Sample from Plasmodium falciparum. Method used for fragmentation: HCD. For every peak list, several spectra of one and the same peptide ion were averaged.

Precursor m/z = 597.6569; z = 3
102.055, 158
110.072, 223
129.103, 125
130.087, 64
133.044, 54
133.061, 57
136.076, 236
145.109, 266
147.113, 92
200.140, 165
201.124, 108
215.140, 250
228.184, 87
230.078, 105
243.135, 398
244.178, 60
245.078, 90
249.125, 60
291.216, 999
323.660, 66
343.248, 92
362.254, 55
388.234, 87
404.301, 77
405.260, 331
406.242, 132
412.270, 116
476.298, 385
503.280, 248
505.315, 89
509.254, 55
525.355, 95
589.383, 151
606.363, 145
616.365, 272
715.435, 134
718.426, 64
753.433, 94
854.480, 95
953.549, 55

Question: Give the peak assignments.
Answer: 291.216 is y1 +K[iTRAQ4plex], 405.260 is y2 +N, 476.298 is y3 +A, 589.383 is y4 +L, 718.426 is y5 +E, 244.178 is b1 +[iTRAQ4plex]-V, 343.248 is b2 +V, 503.280 is b3 +C[Carbamidomethyl], 616.365 is b4 +L, 715.435 is b5 +V, 388.234 is y2-NH3, 215.140 is int(EL-CO), 230.078 is int(ND), 243.135 is int(EL), 245.078 is int(DE), 102.055 is Imm-E, 133.044 is Imm-C(cam), 145.109 is tag ion

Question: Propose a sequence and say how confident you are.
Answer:
#1 [iTRAQ4plex]-VVC[Carbamidomethyl]LVNDEELANK[iTRAQ4plex] | confident